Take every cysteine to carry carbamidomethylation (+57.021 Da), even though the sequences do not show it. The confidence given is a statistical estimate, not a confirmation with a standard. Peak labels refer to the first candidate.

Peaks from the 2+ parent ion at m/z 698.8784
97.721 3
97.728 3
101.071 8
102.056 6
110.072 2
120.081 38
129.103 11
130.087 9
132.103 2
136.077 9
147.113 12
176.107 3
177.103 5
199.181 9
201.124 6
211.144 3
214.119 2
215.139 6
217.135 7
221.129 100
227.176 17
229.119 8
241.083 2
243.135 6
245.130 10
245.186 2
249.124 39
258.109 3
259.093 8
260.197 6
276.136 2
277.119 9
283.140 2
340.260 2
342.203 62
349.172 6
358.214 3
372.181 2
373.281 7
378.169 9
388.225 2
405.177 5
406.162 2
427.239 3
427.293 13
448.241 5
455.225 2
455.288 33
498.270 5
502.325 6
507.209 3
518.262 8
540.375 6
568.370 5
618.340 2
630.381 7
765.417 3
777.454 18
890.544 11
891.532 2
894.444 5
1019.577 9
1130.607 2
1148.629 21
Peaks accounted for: Q immonium (101.071); E immonium (102.056); F immonium (120.081); y1-H2O (129.103); y1-NH3 (130.087); y1 (147.113); LI-CO internal (199.181); EL-CO internal (215.139); a2 (221.129); LI internal (227.176); EE-H2O internal (241.083); EL internal (243.135); b2 (249.124); QE internal (258.109); EE internal (259.093); y2 (260.197); FQ internal (276.136); FE internal (277.119); EEL internal (372.181); y3 (373.281); b3 (378.169); FQE internal (405.177); FEE internal (406.162); y4 (502.325); b4 (507.209); ELFQ internal (518.262); y5 (630.381); y6 (777.454); y7 (890.544); y8 (1019.577); y9-H2O (1130.607); y9 (1148.629)
Peptide call: TFEELFQELIK
Estimated confidence: 99%
Calculated monoisotopic mass: 1395.7286 Da
Share of listed intensity explained: 64%
Backbone bonds with an ion: 9 of 10
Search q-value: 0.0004
Peptide ends: one end was not made by the enzyme

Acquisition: Taxon: Nematostella vectensis. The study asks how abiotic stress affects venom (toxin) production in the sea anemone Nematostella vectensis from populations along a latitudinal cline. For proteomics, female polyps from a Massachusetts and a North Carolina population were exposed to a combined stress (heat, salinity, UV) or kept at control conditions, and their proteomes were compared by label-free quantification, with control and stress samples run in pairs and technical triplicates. Sample details: material: whole polyps (3 females pooled); strain: North Carolina population; treatment: control (20 °C, normal conditions). Peptides were produced with trypsin as the protease. The instrument was Q Exactive, and the fragmentation method was HCD.